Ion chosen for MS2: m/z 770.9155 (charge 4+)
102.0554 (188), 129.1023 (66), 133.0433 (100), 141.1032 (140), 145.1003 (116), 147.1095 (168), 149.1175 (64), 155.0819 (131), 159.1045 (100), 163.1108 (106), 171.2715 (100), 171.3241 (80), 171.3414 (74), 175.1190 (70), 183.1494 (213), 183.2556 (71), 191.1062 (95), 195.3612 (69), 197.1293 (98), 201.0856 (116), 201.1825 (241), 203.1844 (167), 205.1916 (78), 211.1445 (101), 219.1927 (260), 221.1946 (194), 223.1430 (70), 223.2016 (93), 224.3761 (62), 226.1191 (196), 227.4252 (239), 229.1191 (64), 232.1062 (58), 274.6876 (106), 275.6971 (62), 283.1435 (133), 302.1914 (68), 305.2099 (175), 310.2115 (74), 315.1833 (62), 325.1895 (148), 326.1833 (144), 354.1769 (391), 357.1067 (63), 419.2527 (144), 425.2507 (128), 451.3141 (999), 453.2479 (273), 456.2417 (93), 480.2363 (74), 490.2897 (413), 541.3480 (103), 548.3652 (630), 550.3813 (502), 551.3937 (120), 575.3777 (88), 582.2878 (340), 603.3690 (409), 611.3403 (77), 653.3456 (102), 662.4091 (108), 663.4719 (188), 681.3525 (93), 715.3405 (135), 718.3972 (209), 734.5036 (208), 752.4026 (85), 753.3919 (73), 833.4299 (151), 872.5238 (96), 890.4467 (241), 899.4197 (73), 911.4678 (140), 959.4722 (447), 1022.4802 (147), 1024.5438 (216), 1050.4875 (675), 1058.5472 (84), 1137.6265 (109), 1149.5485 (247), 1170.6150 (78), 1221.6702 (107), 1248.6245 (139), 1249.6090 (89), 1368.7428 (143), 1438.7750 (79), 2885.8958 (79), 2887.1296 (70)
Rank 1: [iTRAQ8plex]-NAIDDGC[Carbamidomethyl]VVPGAGAVEVSMAEALVK[iTRAQ8plex] 55% or [iTRAQ8plex]-NAIDDGC[Carbamidomethyl]VVP[Oxidation]GAGAVEVAMAEALVK[iTRAQ8plex] 25% or [iTRAQ8plex]-NAIDDGC[Carbamidomethyl]VVPGAGAVEVAM[Oxidation]AEALVK[iTRAQ8plex] 10%
Neutral mass: 3079.633 Da
Marked peaks, taking the likeliest candidate:
451.31 → y1
1050.49 → b7
550.38 → y2
490.29 → b2
603.37 → b3
354.18 → internal PGAGA
1149.55 → b8
890.45 → b6
718.40 → b4
734.50 → y4
226.12 → internal PGA
102.06 → immonium E
663.47 → y3
305.21 → tag ion
833.43 → b5
1022.48 → a7
419.25 → b1
1248.62 → b9
133.04 → immonium C(cam)
575.38 → a3
275.70 → y2^2+

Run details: The biological source of the sample is Capra hircus. Experimental condition: strain: Anhui white goat; material: ovary; itraq mix: prepubertal and pubertal ovaries. The proteins had been digested by trypsin. Note that the instrument was Q Exactive HF.